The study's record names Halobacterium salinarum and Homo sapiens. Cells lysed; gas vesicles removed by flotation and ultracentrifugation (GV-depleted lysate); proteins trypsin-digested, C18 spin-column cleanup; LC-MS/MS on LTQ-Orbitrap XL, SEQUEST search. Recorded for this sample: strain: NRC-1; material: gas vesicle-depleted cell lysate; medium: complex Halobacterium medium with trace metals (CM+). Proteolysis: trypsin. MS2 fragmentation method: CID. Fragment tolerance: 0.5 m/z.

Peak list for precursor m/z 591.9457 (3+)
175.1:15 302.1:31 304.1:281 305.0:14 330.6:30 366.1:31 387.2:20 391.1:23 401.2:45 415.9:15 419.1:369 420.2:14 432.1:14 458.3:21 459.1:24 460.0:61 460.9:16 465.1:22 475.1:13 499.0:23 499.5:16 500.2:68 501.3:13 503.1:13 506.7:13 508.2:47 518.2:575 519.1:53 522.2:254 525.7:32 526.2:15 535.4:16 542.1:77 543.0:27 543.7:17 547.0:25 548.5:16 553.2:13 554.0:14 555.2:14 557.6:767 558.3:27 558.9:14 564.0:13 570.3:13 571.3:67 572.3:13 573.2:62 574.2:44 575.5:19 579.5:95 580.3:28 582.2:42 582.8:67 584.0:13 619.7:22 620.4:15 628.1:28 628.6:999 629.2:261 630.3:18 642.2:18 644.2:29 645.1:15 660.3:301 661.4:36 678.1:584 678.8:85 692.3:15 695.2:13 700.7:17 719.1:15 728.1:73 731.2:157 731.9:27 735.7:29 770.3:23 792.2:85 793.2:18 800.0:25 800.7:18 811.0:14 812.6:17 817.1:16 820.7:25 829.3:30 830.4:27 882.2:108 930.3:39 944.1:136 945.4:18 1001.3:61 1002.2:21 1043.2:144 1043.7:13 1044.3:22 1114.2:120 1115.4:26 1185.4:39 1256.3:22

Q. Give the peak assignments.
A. 304.1 is y(2) +ER; 419.1 is y(3) +D; 518.2 is y(4) +V; 660.3 is y(6) +AA; 330.6 is y(6)++; 731.2 is y(7) +A; 366.1 is y(7)++; 542.1 is b(5); 728.1 is b(6) +W; 829.3 is b(7) +T; 944.1 is b(8) +D; 1043.2 is b(9) +V; 522.2 is b(9)++; 1114.2 is b(10) +A; 557.6 is b(10)++; 1185.4 is b(11) +A; 1256.3 is b(12) +A; 628.6 is b(12)++; 678.1 is b(13)++ +V; 735.7 is b(14)++ +D; 500.2 is y(4)-H2O; 420.2 is y(3) isotope; 501.3 is y(4)-H2O isotope; 519.1 is y(4) isotope; 543.0 is b(5) isotope; 661.4 is y(6) isotope; 1115.4 is b(10) isotope

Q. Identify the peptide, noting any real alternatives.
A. TPDEVWTDVAAAVDER [high, 99%]

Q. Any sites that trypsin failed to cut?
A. It has none.

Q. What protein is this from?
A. Adenylate kinase (adk, Q9HPA7, Halobacterium salinarum), residues 199 to 214.

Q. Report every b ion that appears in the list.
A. b5, b6, b7, b8, b9, b10, b11, b12, b13 and b14.